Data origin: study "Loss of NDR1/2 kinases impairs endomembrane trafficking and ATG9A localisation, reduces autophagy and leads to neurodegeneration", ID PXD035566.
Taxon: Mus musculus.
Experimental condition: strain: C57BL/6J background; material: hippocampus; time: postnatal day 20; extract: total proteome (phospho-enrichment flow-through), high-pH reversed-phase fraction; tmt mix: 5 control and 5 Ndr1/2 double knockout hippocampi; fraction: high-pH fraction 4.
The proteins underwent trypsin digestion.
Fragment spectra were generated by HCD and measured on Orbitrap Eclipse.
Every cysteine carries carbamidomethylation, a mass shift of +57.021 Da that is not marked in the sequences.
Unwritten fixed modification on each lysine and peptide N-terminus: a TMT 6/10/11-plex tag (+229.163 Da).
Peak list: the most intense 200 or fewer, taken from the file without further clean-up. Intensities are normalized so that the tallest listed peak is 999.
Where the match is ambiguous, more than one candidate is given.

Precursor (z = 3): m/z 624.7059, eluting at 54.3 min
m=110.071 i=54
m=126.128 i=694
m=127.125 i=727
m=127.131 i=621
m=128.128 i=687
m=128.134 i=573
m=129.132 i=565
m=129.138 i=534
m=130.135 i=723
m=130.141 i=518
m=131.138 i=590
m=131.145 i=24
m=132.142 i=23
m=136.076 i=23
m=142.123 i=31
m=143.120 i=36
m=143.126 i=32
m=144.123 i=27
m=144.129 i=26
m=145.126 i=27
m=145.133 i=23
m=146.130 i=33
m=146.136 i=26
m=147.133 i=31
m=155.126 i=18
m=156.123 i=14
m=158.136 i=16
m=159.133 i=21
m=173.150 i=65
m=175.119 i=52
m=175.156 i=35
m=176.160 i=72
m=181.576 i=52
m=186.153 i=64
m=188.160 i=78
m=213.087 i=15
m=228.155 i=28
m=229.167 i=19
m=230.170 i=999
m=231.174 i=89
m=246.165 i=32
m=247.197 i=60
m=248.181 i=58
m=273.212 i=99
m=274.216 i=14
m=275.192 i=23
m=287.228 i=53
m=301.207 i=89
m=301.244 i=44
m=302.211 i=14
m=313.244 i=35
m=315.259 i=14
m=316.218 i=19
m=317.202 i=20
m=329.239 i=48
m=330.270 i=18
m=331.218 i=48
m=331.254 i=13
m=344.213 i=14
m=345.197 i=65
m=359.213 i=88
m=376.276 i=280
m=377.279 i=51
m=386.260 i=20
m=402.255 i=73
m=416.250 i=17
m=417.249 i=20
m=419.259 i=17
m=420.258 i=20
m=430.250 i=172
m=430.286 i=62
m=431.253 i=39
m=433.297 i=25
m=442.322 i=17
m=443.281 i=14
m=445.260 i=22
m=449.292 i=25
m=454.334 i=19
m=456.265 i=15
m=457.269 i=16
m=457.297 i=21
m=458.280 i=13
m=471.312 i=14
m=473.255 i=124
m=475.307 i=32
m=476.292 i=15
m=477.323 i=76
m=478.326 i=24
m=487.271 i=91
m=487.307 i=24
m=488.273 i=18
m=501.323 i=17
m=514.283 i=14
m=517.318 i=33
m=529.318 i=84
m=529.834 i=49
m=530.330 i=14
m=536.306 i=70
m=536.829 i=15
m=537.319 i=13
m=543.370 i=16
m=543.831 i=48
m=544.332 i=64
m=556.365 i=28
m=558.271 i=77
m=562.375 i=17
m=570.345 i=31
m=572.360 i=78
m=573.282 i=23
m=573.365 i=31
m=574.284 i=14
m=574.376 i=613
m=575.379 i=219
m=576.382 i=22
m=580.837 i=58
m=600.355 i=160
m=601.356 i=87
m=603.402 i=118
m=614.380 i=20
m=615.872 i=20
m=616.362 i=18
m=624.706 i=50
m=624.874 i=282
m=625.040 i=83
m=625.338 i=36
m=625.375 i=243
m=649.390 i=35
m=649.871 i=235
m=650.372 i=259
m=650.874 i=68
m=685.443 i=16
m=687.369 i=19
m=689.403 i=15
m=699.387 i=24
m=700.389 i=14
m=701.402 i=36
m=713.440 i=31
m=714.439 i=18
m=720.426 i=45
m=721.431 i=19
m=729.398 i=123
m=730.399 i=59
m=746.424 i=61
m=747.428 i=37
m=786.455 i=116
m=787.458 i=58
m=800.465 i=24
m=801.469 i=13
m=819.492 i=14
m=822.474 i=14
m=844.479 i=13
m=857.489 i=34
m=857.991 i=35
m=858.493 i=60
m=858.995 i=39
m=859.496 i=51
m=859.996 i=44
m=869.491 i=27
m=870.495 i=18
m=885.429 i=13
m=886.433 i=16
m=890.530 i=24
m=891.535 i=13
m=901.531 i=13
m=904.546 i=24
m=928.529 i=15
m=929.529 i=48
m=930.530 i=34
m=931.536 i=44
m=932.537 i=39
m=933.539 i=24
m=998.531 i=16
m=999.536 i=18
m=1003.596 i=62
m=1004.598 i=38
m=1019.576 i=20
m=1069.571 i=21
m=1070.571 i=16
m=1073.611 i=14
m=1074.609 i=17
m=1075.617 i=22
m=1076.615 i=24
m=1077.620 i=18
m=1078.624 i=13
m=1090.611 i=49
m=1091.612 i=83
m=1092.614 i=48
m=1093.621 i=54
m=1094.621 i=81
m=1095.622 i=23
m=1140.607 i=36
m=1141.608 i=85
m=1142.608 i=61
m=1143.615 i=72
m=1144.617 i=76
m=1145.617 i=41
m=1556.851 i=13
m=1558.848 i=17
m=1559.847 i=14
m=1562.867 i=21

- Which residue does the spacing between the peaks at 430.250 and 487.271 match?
  A residue mass of 57.021, that of glycine (G), matches the observed gap of 57.021.

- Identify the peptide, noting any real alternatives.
  1. AEGLEKPDPTK (0.99)

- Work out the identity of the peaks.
  126.128 (tag reporter), 127.125 (tag reporter), 127.131 (tag reporter), 128.128 (tag reporter), 128.134 (tag reporter), 129.132 (tag reporter), 129.138 (tag reporter), 130.135 (tag reporter), 130.141 (tag reporter), 131.138 (tag reporter), 131.145 (tag reporter), 132.142 (tag reporter iso1), 230.170 (tag ion), 231.174 (tag ion iso1), 273.212 (a1), 274.216 (a1 iso1), 301.207 (b1), 302.211 (b1 iso1), 376.276 (y1), 377.279 (y1 iso1), 402.255 (a2), 430.250 (b2), 431.253 (b2 iso1), 477.323 (y2), 478.326 (y2 iso1), 487.271 (b3), 488.273 (b3 iso1), 543.831 (b6++), 544.332 (b6++ iso1), 556.365 (y3-H2O), 570.345 (internal-KPD), 572.360 (y6++), 574.376 (y3), 575.379 (y3 iso1), 576.382 (y3 iso2), 600.355 (b4), 601.356 (b4 iso1), 624.706 (p+++), 625.040 (p+++ iso1), 649.871 (b8++), 650.372 (b8++ iso1), 650.874 (b8++ iso2), 689.403 (y4), 699.387 (internal-EKPD), 700.389 (internal-EKPD iso1), 701.402 (a5), 729.398 (b5), 730.399 (b5 iso1), 786.455 (y5), 787.458 (y5 iso1)
Likely interfering peptide: EAVAICK (2+), giving 529.318 (b3), 536.306 (y2), 649.390 (y3), 713.440 (b5), 720.426 (y4), 819.492 (y5), 890.530 (y6)